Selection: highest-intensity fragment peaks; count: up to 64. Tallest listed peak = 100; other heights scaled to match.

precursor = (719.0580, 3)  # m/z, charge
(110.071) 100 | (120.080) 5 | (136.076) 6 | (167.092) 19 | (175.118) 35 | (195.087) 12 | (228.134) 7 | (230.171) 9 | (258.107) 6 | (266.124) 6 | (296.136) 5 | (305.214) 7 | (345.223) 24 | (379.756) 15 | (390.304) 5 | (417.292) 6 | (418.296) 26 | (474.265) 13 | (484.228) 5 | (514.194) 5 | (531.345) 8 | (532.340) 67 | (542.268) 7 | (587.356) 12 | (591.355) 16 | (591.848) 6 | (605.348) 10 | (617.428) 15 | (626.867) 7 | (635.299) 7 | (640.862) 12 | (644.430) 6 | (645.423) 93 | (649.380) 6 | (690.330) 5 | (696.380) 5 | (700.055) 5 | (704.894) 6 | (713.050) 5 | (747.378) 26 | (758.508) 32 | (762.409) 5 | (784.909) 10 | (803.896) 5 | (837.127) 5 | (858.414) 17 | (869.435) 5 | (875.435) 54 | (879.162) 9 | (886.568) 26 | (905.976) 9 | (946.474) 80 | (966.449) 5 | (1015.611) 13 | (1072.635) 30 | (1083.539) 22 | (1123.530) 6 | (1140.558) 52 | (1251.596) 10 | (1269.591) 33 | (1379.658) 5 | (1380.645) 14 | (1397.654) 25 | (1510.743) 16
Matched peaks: y1 (175.118), y3 (345.223), y4 (474.265), y5 (587.356), y6 (747.378), y7 (875.435), y8 (946.474), y9 (1083.539), y9^2+ (542.268), y10 (1140.558), y11 (1269.591), y11^2+ (635.299), y12 (1397.654), y13 (1510.743), y15^2+ (869.435), b1 (418.296), b2 (532.340), b3 (645.423), b4 (758.508), b5 (886.568), b6 (1015.611), b7 (1072.635), b8^2+ (605.348), b9^2+ (640.862), b10^2+ (704.894), b11^2+ (784.909), b13^2+ (905.976), y7-NH3 (858.414), y10-NH3 (1123.530), y11-H2O (1251.596), y12-H2O (1379.658), y12-NH3 (1380.645), y12-H2O^2+ (690.330), y14-NH3^2+ (803.896), b10-NH3^2+ (696.380), a1 (390.304), a3 (617.428), p-H2O^3+ (713.050), internal GH-CO (167.092), internal GH (195.087), internal NI (228.134), internal QE (258.107), internal GHA (266.124), imm H (110.071), whole tag (305.214)
Rank 1: [TMTpro]-LNILQEGHAQC[Carbamidomethyl]LEAVR, almost certain
Molecular formula: C86[13C]7H156N26[15N]2O28S | Calculated mass: 2154.1540 Da | Backbone bonds with an ion: 14 of 15 | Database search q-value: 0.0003 | Measured neutral mass: 2154.152 Da

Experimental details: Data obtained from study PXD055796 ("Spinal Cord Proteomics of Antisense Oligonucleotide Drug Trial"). The sample under study is from Homo sapiens. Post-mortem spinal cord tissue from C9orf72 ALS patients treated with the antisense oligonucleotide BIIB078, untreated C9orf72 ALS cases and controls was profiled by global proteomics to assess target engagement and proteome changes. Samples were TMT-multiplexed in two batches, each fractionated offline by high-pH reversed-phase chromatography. Conditions of this sample: run type: fraction series; material: spinal cord tissue; extract: high-pH reversed-phase peptide fraction; fraction: 87. Digestion: trypsin. Acquisition: HCD on Orbitrap Astral.